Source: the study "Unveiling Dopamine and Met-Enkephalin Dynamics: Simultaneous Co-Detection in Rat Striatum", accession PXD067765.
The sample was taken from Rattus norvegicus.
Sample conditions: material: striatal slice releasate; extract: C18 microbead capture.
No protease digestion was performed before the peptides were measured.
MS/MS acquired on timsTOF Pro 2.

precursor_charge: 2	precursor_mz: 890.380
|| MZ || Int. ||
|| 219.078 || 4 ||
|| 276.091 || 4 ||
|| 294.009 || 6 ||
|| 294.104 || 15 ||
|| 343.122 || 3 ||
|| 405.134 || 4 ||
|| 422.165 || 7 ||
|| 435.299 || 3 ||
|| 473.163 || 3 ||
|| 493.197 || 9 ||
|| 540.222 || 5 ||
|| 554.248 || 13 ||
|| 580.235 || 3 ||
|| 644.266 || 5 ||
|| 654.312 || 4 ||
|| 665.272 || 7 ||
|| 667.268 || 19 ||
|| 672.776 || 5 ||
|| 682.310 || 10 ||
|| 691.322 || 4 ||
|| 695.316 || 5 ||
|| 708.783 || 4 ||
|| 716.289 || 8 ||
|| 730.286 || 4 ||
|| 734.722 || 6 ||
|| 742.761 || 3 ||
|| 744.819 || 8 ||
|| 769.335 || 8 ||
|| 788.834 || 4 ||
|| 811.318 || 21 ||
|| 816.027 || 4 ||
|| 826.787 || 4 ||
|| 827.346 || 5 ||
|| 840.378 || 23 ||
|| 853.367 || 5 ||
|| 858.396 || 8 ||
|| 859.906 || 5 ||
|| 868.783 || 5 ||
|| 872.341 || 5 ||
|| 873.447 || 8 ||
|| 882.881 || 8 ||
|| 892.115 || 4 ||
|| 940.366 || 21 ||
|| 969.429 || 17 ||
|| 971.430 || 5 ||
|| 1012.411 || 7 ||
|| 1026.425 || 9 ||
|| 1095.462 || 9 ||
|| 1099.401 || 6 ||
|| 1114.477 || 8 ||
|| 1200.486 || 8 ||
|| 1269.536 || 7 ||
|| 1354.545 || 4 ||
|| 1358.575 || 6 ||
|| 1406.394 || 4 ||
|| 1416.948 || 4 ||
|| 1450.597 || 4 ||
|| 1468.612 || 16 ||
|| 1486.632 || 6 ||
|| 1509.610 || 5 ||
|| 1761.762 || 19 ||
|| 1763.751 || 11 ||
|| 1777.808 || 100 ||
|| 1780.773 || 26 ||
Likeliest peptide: AAEGPQQSAEGSSSAGAM(+15.99)Q [0.99]
Modified residues: oxidation on M18
Molecular formula: C68H110N22O32S
Calculated monoisotopic mass: 1778.7377 Da
Matched intensity: 42%
Backbone bonds with an ion: 12 of 18
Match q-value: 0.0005
Source protein: MTCL family member 3 (Mtcl3, A0ABK0L8H3)
Residues: 311-329
Organism: Rattus norvegicus
Precursor neutral mass: 1778.745 Da
Fragment annotation: 840.378 b9 | 940.366 y10 | 811.318 y9 | 667.268 y7 | 969.429 b10 | 1468.612 b17-H2O | 294.104 y2 | 554.248 b6 | 682.310 b7 | 493.197 y5 | 1095.462 b12-H2O | 1026.425 b11 | 769.335 b8 | 1200.486 b13 | 1269.536 b14-H2O | 665.272 b7-NH3 | 422.165 y4 | 1358.575 b15 | 1486.632 b17 | 219.078 internal-AM(+15.99) | 654.312 a7 | 1354.545 y14 | 405.134 y4-NH3 | 580.235 y6